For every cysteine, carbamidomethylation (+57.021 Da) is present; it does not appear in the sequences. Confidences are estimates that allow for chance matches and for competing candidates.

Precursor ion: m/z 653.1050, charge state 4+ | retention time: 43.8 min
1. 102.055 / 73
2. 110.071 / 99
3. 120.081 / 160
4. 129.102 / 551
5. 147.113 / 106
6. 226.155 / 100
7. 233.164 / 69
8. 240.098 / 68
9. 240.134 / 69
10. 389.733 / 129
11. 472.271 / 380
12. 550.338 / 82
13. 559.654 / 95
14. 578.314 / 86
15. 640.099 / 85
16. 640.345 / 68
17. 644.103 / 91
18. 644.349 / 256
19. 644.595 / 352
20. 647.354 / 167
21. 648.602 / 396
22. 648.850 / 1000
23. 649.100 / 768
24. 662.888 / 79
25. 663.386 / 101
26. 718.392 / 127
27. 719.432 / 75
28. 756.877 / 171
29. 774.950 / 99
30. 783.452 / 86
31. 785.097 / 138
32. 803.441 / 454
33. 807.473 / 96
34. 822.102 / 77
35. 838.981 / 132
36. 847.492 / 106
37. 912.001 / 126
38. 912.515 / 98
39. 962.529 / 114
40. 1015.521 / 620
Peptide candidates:
- QQKEATTEQQLKELFEKQKFK | 0.99
Modified residues: none
Calculated mass: 2608.3861 Da
Cleavages seen: 10 of 20
From protein: Betaine--homocysteine S-methyltransferase 1 (BHMT, Q93088)
Species: Homo sapiens
Residues whose order the peaks leave open: K3-T6, K12-F15, E16-K17, Q18-F20
Labelled peaks:
1. 102.055 / 73 <E immonium>
2. 110.071 / 99 <?>
3. 120.081 / 160 <F immonium>
4. 129.102 / 551 <y1-H2O>
5. 147.113 / 106 <y1>
6. 226.155 / 100 <?>
7. 233.164 / 69 <?>
8. 240.098 / 68 <b2-NH3>
9. 240.134 / 69 <?>
10. 389.733 / 129 <?>
11. 472.271 / 380 <?>
12. 550.338 / 82 <y4>
13. 559.654 / 95 <?>
14. 578.314 / 86 <?>
15. 640.099 / 85 <?>
16. 640.345 / 68 <?>
17. 644.103 / 91 <?>
18. 644.349 / 256 <?>
19. 644.595 / 352 <?>
20. 647.354 / 167 <?>
21. 648.602 / 396 <parent-H2O^4+>
22. 648.850 / 1000 <parent-NH3^4+>
23. 649.100 / 768 <parent-NH3^4+ 13C>
24. 662.888 / 79 <y10^2+>
25. 663.386 / 101 <y10^2+ 13C>
26. 718.392 / 127 <?>
27. 719.432 / 75 <y11^2+>
28. 756.877 / 171 <?>
29. 774.950 / 99 <y12-NH3^2+>
30. 783.452 / 86 <y12^2+>
31. 785.097 / 138 <y19^3+>
32. 803.441 / 454 <?>
33. 807.473 / 96 <y6>
34. 822.102 / 77 <?>
35. 838.981 / 132 <y13-NH3^2+>
36. 847.492 / 106 <y13^2+>
37. 912.001 / 126 <y14^2+>
38. 912.515 / 98 <?>
39. 962.529 / 114 <y15^2+>
40. 1015.521 / 620 <?>

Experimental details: The sample analysed here came from Homo sapiens. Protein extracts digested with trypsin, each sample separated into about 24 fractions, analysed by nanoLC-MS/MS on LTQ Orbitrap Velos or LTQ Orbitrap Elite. The data were collected using HCD fragmentation.